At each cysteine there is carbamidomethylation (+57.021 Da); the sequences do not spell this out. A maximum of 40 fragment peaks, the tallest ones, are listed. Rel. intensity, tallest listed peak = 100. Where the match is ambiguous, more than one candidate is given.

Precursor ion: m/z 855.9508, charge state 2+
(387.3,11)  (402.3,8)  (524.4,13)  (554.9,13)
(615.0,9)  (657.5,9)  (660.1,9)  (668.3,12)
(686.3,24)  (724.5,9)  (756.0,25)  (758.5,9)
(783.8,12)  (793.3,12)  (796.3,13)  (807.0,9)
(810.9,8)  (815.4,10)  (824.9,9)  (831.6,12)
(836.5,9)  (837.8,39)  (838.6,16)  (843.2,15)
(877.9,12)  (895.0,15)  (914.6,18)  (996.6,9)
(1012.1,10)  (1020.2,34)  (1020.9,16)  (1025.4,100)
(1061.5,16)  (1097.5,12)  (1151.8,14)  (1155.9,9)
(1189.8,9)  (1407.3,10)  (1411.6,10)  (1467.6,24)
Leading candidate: SIVSGELPAGWADALPK
Reliability: 90%
PTMs: none; Mass error: -6.9 ppm; Explained intensity: 36%; Backbone bonds with an ion: 6 of 16; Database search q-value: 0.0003; Residues whose order the peaks leave open: S1-I2, G5-L7, P8-W11, A12-L15, P16-K17
Identified fragments: 1025.4 (y10), 1411.6 (y14), 756.0 (y15 2+), 387.3 (b4), 686.3 (b7), 1097.5 (b11), 1467.6 (b15), 668.3 (b7-H2O), 836.5 (b9-H2O)

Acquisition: The sample was obtained from Oryza sativa. Recorded for this sample: material: undifferentiated cultured cells; extract: tryptic digest; fraction: IEF fraction 1. The digestion used trypsin. The instrument in this experiment was LTQ Orbitrap. Low-resolution MS/MS; allow 0.5 m/z on fragment masses.